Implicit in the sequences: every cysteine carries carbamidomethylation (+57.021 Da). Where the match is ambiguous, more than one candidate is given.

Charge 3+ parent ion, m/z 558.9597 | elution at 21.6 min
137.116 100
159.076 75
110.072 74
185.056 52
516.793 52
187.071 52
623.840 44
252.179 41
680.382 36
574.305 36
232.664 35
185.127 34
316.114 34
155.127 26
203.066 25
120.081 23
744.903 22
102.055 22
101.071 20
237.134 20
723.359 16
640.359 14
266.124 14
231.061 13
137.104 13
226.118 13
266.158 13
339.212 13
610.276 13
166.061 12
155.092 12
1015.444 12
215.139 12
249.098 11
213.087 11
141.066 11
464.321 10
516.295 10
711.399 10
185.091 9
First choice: DAELVDK[Label:13C(6)15N(2)]SETDLR[Label:13C(6)15N(4)]R[Label:13C(6)15N(4)] (prob. 98%)
PTMs: a heavy SILAC label on K7, a heavy SILAC label on R13 and a heavy SILAC label on R14
Elemental formula: C49[13C]18H115N11[15N]10O27
Cleavages seen: 7 of 13
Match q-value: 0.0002
From protein: Chromodomain-helicase-DNA-binding protein 1 (CHD1, O14646)
Position in protein: 1154-1167
Species: Homo sapiens
Observed mass: 1673.857 Da
Residues the ladder does not order: D1-A2, K7-D11, L12-R13
Ions assigned: a2 159.076, y8++ 516.793, b2 187.071, y10++ 623.840, y11++ 680.382, y9++ 574.305, y3++ 232.664, y1 185.127, b3 316.114, y12++ 744.903, immonium E 102.055, y3 464.321

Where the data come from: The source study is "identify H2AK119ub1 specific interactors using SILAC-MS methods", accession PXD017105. The specimen is from Homo sapiens. SILAC-labelled 293T nuclear extract; pull-down with biotinylated H2A or H2AK119ub1 mononucleosomes on streptavidin beads; light and heavy eluates combined, in-gel digested; nano-LC-MS/MS on Easy nLC 1000 with Q Exactive. Digestion was done with trypsin. The instrument in this experiment was Q Exactive; ions were fragmented by HCD.